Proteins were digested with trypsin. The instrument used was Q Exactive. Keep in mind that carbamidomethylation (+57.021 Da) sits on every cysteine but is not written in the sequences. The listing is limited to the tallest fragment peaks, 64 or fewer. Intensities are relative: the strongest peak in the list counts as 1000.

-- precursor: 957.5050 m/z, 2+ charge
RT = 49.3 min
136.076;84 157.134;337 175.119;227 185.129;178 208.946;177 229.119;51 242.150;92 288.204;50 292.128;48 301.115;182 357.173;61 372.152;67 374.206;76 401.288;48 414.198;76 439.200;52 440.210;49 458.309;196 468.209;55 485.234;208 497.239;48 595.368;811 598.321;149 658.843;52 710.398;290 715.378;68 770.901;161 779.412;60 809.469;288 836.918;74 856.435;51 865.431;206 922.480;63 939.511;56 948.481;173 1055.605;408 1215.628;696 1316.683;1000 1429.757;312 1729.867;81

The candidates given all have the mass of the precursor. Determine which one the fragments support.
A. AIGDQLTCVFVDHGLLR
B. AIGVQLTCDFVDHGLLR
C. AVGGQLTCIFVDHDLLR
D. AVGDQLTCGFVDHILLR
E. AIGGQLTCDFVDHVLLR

AIGDQLTCVFVDHGLLR, candidate A. Matched b and y fragment ions: 22 for A, 12 for B, 3 for C, 3 for D and 8 for E.

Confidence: 99%
Marked peaks: 157.134 (a2); 175.119 (y1); 185.129 (b2); 242.150 (b3); 288.204 (y2); 301.115 (int. GDQ); 357.173 (b4); 401.288 (y3); 414.198 (int. IGDQ); 458.309 (y4); 468.209 (b5-NH3); 485.234 (b5); 595.368 (y5); 598.321 (b6); 658.843 (y11^2); 710.398 (y6); 715.378 (y12^2); 770.901 (y13-NH3^2); 779.412 (y13^2); 809.469 (y7); 836.918 (y14^2); 856.435 (y15-H2O^2); 865.431 (y15^2); 939.511 (y8-NH3); 948.481 (precursor-H2O^2); 1055.605 (y9); 1215.628 (y10); 1316.683 (y11); 1429.757 (y12); 1729.867 (y15)